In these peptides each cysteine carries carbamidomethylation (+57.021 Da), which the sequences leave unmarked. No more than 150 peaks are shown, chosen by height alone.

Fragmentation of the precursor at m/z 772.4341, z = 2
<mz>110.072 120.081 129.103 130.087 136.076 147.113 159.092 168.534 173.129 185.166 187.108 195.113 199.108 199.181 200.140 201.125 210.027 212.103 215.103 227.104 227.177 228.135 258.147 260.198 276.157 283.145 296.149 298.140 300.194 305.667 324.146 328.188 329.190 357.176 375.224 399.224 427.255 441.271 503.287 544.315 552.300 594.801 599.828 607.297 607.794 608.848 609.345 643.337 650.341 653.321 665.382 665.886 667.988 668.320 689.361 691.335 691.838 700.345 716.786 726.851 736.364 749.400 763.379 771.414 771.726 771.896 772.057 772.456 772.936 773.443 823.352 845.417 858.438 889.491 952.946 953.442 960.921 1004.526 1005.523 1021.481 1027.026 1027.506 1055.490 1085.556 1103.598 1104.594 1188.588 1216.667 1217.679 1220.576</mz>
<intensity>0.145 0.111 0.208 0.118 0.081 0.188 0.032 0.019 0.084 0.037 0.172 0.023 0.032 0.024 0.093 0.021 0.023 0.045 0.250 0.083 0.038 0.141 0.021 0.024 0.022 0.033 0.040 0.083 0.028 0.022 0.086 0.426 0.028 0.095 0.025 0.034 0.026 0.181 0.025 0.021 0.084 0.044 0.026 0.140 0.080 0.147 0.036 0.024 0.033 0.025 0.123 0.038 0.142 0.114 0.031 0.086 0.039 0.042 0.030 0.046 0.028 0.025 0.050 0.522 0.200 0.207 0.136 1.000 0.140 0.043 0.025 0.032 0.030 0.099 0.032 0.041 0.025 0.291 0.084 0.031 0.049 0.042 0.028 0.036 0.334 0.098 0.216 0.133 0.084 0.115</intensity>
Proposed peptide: DVIIVDSGKIEVEK (confident, 99%)
PTMs: none; Monoisotopic mass: 1542.8505 Da; Intensity explained: 38%; Cleavages seen: 8 of 13; Organism: Mus musculus; Neutral mass: 1542.854 Da
Peak annotations: 328.19 = b3+, 1103.60 = y10+, 1004.53 = y9+, 215.10 = b2+, 129.10 = y1-H2O+, 147.11 = y1+, 441.27 = b4+, 187.11 = a2+, 608.85 = y11++, 1216.67 = y11+, 665.38 = y12++, 130.09 = y1-NH3+, 889.49 = y8+, 1104.59 = y10+ isotope, 1005.52 = y9+ isotope, 1217.68 = y11+ isotope, 552.30 = y10++, 227.18 = int. II, 665.89 = y12++ isotope, 609.35 = y11++ isotope, 329.19 = b3+ isotope, 300.19 = a3+, 599.83 = y11-H2O++, 375.22 = y3+, 199.18 = int. II-CO, 276.16 = y2+, 258.15 = y2-H2O+

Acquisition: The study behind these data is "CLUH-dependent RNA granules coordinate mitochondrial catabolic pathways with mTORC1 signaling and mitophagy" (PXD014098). Taxon: Mus musculus. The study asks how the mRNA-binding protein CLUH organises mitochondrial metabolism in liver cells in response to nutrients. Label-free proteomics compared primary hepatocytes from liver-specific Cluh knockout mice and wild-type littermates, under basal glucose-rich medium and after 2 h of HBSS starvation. Sample details: material: primary hepatocytes; genotype: liver-specific Cluh knockout. Proteins were digested with trypsin. Tandem mass spectra were obtained on Q Exactive by means of HCD fragmentation.